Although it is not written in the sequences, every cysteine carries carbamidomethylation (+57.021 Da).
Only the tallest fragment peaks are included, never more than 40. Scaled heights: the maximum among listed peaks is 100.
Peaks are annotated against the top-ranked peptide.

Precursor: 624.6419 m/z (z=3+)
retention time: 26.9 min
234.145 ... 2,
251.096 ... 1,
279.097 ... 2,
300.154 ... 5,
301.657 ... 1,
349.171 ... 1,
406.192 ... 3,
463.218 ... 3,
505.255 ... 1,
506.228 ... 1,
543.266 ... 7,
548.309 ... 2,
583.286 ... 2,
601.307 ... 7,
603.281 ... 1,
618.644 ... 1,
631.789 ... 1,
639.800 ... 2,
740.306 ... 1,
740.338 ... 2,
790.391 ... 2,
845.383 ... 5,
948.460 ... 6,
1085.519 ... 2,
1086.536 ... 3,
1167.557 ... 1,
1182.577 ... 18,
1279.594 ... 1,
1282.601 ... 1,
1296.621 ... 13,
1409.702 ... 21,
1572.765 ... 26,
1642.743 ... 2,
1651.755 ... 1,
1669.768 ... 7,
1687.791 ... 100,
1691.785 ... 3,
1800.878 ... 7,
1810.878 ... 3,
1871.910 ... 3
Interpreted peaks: y2 +SK 234.145, y3 +D 349.171, y4 +G 406.192, y5 +V 505.255, y6^2 +P 301.657, y8 +ST 790.391, y10 +GT 948.460, y11 +H 1085.519, y11^2 543.266, y12 +P 1182.577, y13 +N 1296.621, y14 +L 1409.702, y15 +Y 1572.765, y16 +D 1687.791, y17 +I 1800.878, b3 +AID 300.154, b4 +Y 463.218, y12-NH3^2 583.286, y13-NH3 1279.594, y13-H2O^2 639.800, y16-H2O 1669.768, p-H2O^3 618.644, p 1871.910, DY internal 279.097, DYLN internal 506.228
Suggested sequence: AIDYLNPHGTSTPVGDSK [firm, 99%]
Mods: none; Molecular formula: C81H126N22O29; Calculated mass: 1870.9061 Da; Precursor mass error: -1.2 ppm; Matched intensity: 88%; Bonds covered: 14 of 17; Protein's organism: Caulobacter vibrioides; Measured neutral mass: 1870.904 Da; Residues the ladder does not order: G9-T10, S11-T12, S17-K18

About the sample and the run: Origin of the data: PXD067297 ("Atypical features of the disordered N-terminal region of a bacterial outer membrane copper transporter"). Biological source: Caulobacter vibrioides NA1000. Caulobacter vibrioides strains with mutated or truncated PcoB (outer membrane copper transporter) and PcoA were compared by proteomics of periplasmic/outer membrane fractions. The study asks how the PcoB N-terminal domain affects PcoA and PcoB abundance and stability. Sample conditions: strain: NA1000; medium: PYE. Protease: trypsin. The peptides were measured on timsTOF Pro.